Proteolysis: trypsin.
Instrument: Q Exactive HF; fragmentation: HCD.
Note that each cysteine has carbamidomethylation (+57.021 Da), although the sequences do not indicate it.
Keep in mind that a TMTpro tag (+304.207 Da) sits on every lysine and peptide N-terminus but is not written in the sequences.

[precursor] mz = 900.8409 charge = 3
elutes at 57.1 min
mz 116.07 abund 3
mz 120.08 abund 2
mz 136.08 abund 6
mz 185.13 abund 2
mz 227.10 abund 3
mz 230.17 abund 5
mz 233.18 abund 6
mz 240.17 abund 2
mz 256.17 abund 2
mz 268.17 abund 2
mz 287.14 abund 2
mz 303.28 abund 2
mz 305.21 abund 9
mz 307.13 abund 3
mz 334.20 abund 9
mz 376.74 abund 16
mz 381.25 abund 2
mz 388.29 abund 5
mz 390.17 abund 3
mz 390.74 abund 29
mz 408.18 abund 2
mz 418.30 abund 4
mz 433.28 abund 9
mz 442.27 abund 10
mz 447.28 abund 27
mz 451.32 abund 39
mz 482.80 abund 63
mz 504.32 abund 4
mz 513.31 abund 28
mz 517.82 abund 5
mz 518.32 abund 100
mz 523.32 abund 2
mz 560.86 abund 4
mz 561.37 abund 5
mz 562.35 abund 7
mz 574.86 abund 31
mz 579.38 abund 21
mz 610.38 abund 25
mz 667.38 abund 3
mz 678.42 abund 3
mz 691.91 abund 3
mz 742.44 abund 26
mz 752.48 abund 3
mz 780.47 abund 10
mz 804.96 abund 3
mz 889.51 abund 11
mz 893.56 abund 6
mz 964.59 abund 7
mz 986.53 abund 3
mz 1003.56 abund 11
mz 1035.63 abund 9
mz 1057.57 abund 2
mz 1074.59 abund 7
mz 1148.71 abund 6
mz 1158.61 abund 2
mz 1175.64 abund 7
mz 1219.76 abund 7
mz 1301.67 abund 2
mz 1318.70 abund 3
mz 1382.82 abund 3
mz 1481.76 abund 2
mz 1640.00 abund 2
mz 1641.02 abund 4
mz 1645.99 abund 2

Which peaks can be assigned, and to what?
imm. F = 120.08, imm. Y = 136.08, int(IA) = 185.13, int(IAA) = 256.17, int(PGL) = 268.17, int(TAN) = 287.14, tag ion = 305.21, int(YE[Methyl]) = 307.13, b4++ = 334.20, int(PGLI) = 381.25, int(YE[Methyl]T-H2O) = 390.17, b5++ = 390.74, int(YE[Methyl]T) = 408.18, b1 = 442.27, b6++ = 447.28, y1 = 451.32, b7++ = 482.80, b2 = 513.31, b8++ = 518.32, int(PGLIAA) = 523.32, y2-H2O = 561.37, y2-NH3 = 562.35, b9++ = 574.86, y2 = 579.38, b10++ = 610.38, b4 = 667.38, b11++ = 691.91, y3 = 742.44, a5 = 752.48, b5 = 780.47, b13-H2O++ = 804.96, y4 = 889.51, b6 = 893.56, b7 = 964.59, y5-NH3 = 986.53, y5 = 1003.56, b8 = 1035.63, y6-NH3 = 1057.57, y6 = 1074.59, b9 = 1148.71, y7-NH3 = 1158.61, y7 = 1175.64, b10 = 1219.76, y8-NH3 = 1301.67, y8 = 1318.70, b11 = 1382.82, y9 = 1481.76

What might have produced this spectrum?
HAPGLIAALAYE[Methyl]TANFYQK (90%)